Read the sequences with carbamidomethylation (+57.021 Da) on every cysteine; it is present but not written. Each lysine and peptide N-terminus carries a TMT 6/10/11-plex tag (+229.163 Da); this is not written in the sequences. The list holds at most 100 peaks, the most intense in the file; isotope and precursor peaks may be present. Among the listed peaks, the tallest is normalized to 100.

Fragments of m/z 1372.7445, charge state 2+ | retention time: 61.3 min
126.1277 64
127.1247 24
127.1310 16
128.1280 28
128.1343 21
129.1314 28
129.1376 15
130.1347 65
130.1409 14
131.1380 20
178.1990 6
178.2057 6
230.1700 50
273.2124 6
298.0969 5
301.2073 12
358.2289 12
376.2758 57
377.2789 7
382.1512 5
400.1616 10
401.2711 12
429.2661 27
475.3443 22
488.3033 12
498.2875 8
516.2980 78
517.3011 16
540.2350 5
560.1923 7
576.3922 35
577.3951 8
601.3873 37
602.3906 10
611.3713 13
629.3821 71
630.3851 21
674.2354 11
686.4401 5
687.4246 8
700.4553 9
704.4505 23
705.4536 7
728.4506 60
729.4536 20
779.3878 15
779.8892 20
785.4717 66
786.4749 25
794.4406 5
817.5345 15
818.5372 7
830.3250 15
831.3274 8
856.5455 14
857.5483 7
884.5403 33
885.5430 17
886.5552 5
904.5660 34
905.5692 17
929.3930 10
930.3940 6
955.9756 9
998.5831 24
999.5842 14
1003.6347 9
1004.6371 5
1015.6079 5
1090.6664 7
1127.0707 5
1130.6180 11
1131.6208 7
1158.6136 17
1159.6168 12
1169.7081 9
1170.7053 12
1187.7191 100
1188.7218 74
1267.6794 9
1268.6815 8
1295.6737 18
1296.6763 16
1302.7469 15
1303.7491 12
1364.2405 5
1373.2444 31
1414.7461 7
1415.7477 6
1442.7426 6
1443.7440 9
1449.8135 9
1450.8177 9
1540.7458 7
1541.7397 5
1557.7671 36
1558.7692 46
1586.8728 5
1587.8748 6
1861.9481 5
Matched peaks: 126.1277 is tag reporter | 127.1247 is tag reporter | 127.1310 is tag reporter | 128.1280 is tag reporter | 128.1343 is tag reporter | 129.1314 is tag reporter | 129.1376 is tag reporter | 130.1347 is tag reporter | 130.1409 is tag reporter | 131.1380 is tag reporter | 230.1700 is intact tag | 273.2124 is a1 | 298.0969 is CH internal | 301.2073 is b1 | 358.2289 is b2 | 376.2758 is y1 | 377.2789 is y1 isotope | 400.1616 is HFD internal | 401.2711 is a3 | 429.2661 is b3 | 475.3443 is y2 | 488.3033 is a4 | 498.2875 is b4-H2O | 516.2980 is b4 | 517.3011 is b4 isotope | 560.1923 is CHFD internal | 576.3922 is y3 | 577.3951 is y3 isotope | 601.3873 is a5 | 602.3906 is a5 isotope | 611.3713 is b5-H2O | 629.3821 is b5 | 630.3851 is b5 isotope | 686.4401 is y4-H2O | 687.4246 is y4-NH3 | 700.4553 is a6 | 704.4505 is y4 | 705.4536 is y4 isotope | 728.4506 is b6 | 729.4536 is b6 isotope | 779.3878 is b13++ | 779.8892 is b13++ isotope | 785.4717 is b7 | 786.4749 is b7 isotope | 817.5345 is y5 | 818.5372 is y5 isotope | 856.5455 is a8 | 857.5483 is a8 isotope | 884.5403 is b8 | 885.5430 is b8 isotope | 904.5660 is y6 | 905.5692 is y6 isotope | 955.9756 is b17-NH3++ | 998.5831 is b9 | 999.5842 is b9 isotope | 1003.6347 is y7 | 1004.6371 is y7 isotope | 1090.6664 is y8 | 1127.0707 is b20-NH3++ | 1130.6180 is a10 | 1131.6208 is a10 isotope | 1158.6136 is b10 | 1159.6168 is b10 isotope | 1169.7081 is y9-H2O | 1170.7053 is y9-H2O isotope | 1187.7191 is y9 | 1188.7218 is y9 isotope | 1267.6794 is a11 | 1268.6815 is a11 isotope | 1295.6737 is b11 | 1296.6763 is b11 isotope | 1302.7469 is y10 | 1303.7491 is y10 isotope | 1364.2405 is parent-NH3++ | 1414.7461 is a12 | 1415.7477 is a12 isotope | 1442.7426 is b12 | 1443.7440 is b12 isotope | 1449.8135 is y11 | 1450.8177 is y11 isotope | 1540.7458 is b13-NH3 | 1541.7397 is b13-NH3 isotope | 1557.7671 is b13 | 1558.7692 is b13 isotope | 1586.8728 is y12 | 1587.8748 is y12 isotope
Best hit: AGASIVGVNCHFDPSVSLQTVK
ID confidence: near certain, 99%
Molecular formula: C115[13C]8H200N30[15N]2O36S | Calculated monoisotopic mass: 2743.4733 Da | Precursor mass error: +0.4 ppm | Matched intensity: 94% | Species: Mus musculus | Neutral mass: 2743.474 Da

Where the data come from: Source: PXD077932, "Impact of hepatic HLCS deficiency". Taxon: Mus musculus. Digestion protease: trypsin. Measured on Orbitrap Fusion Lumos (HCD).